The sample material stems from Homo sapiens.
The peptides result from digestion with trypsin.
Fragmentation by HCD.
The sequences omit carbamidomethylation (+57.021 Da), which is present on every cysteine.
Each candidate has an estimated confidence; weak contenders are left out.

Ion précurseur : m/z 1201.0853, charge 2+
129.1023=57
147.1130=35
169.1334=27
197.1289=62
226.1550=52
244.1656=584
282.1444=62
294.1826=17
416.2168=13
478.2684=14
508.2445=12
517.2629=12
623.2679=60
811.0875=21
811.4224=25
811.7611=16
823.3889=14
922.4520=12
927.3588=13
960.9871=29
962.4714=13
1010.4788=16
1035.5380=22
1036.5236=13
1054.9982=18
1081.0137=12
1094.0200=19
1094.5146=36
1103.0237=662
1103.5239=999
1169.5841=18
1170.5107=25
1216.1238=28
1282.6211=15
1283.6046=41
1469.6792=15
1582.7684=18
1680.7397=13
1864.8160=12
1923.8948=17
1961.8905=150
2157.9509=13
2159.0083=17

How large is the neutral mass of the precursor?
That works out to 2400.156 Da: (m/z − 1.00728) × 2.

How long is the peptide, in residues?
23 residues.

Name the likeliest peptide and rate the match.
PVPPSPEDLSVICFTSGTTGDPK (99%)

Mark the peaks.
129.10 is y1-H2O; 147.11 is y1; 169.13 is a2; 197.13 is b2; 226.16 is y2-H2O; 244.17 is y2; 282.14 is internal-PPS; 294.18 is b3; 416.22 is y4; 478.27 is b5; 508.24 is internal-PPSPE; 517.26 is y5; 623.27 is internal-PPSPED; 962.47 is y18^2; 1010.48 is y10; 1094.02 is y21-H2O^2; 1094.51 is y21-NH3^2; 1103.02 is y21^2; 1103.52 is y21^2 13C; 1170.51 is y11; 1283.60 is y12; 1469.68 is y14; 1582.77 is y15; 1923.89 is y18

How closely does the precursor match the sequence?
The theoretical value, m/z 1201.0832, yields a relative error of +1.7 ppm.

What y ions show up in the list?
y1, y2, y4, y5, y10, y11, y12, y14, y15, y18 and y21.

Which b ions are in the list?
b2, b3 and b5.